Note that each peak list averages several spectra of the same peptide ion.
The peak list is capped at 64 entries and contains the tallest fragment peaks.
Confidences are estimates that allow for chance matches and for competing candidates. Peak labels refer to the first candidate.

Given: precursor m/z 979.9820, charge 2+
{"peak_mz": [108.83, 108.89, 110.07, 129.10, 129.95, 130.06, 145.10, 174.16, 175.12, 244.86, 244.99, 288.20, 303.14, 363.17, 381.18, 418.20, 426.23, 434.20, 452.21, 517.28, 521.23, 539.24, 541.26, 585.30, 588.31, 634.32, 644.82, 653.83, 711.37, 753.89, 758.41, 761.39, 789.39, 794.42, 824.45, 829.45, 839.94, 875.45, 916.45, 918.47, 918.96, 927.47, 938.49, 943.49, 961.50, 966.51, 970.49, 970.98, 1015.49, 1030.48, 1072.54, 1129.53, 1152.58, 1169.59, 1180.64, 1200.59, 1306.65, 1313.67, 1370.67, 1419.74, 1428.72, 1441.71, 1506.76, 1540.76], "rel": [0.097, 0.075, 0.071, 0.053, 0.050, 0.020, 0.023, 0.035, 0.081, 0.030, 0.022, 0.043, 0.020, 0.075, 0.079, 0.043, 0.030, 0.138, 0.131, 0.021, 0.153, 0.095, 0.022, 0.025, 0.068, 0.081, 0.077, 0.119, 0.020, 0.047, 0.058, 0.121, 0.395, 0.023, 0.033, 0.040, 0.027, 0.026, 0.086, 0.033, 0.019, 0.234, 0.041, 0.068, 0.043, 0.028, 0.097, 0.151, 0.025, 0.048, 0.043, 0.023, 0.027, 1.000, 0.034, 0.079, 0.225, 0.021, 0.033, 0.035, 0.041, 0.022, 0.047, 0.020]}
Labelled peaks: y1 +R 175.12; y3 +NE 418.20; y4 +V 517.28; y5 +A 588.31; y7 +GI 758.41; y8 +A 829.45; b4 381.18; b5 +A 452.21; b6 +S 539.24; b8 +LH 789.39; b10 +PE 1015.49; y11-H2O 1152.58; b4-H2O 363.17; b5-H2O 434.20; b6-H2O 521.23; b7-H2O 634.32; a8 761.39; p-H2O++ 970.98; immonium H 110.07
Shortlist:
1. Q[-17.0265]PATASLHPEN[+0.9840]AGIAVNER, probability 0.99
PTMs: cyclisation to pyroglutamate on Q1 and deamidation on N11; Bonds covered: 11 of 18; Protein match: Probable pyridine nucleotide-disulfide oxidoreductase RclA (rclA, P77212); Organism: Escherichia coli; Stretches of unproven order: Q1-T4, L7-H8, P9-E10, G13-I14, N17-E18

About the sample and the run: In terms of species, the sample is from Escherichia coli. The spectra were recorded with HCD fragmentation.